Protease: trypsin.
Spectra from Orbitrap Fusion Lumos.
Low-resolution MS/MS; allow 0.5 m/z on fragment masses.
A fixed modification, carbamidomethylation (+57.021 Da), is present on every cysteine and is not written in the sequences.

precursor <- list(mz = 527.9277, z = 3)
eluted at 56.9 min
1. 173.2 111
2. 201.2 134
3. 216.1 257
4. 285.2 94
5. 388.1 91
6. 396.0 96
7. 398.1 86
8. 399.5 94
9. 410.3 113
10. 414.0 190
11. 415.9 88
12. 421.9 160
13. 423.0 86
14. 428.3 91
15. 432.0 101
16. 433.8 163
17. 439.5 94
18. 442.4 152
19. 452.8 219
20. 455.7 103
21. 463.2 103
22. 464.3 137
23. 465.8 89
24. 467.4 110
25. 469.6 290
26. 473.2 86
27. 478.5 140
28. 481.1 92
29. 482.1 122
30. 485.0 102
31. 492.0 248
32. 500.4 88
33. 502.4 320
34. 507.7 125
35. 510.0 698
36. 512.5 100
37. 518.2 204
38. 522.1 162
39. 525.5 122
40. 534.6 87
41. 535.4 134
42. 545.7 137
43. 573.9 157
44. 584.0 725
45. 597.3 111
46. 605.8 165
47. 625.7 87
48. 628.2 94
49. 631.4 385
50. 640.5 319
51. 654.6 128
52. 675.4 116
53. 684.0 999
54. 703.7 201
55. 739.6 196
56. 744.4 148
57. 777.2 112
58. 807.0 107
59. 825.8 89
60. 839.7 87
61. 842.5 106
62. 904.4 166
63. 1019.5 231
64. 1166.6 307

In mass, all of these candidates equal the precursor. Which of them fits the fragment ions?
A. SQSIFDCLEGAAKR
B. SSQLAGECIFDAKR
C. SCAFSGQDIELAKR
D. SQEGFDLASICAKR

A, namely SQSIFDCLEGAAKR.

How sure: confident
Annotation:
* 216.1 = b2
* 285.2 = b3-H2O or y2-H2O
* 428.3 = y4-NH3
* 452.8 = y8²⁺
* 467.4 = b8-H2O²⁺
* 502.4 = y5
* 510.0 = y9²⁺
* 522.1 = p-H2O³⁺
* 584.0 = y10²⁺
* 631.4 = y6
* 640.5 = b12²⁺ or y11²⁺
* 684.0 = y12²⁺
* 744.4 = y7
* 904.4 = y8
* 1019.5 = y9
* 1166.6 = y10